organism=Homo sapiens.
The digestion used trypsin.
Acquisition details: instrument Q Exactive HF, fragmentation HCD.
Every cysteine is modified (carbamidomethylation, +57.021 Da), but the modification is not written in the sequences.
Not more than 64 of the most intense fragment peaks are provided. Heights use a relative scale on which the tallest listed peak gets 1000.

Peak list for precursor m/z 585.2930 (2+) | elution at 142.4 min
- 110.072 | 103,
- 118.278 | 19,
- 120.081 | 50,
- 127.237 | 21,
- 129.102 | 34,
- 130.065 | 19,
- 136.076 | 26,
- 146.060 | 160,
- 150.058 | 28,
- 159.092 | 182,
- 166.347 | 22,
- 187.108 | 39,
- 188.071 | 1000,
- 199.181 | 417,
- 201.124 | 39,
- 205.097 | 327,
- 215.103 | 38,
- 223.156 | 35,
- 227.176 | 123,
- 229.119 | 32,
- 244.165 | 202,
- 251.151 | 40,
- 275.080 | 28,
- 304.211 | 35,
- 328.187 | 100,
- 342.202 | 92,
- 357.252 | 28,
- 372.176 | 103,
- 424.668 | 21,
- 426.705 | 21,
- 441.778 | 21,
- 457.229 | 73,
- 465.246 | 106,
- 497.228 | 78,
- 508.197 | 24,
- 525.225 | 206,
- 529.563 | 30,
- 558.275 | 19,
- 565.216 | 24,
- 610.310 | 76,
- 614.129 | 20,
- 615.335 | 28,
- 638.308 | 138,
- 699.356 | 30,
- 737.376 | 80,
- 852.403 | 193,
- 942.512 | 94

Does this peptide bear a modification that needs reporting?
Modifications to report: none.

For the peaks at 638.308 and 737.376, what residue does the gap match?
Between the peaks lies a gap of 99.068, matching valine (V), for which the residue mass is 99.068.

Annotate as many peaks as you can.
205.097 = y1; 525.225 = b4; 852.403 = b7; 159.092 = immonium W; 638.308 = b5; 465.246 = internal HLVD; 110.072 = immonium H; 328.187 = internal LVD; 737.376 = b6; 497.228 = a4; 610.310 = a5; 275.080 = b2; 508.197 = b4-NH3; 426.705 = b7++

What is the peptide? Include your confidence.
CNLHLVDIW (near certain, 99%)

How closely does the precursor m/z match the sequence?
Referenced to the computed m/z of 585.2922, the error is +1.3 ppm.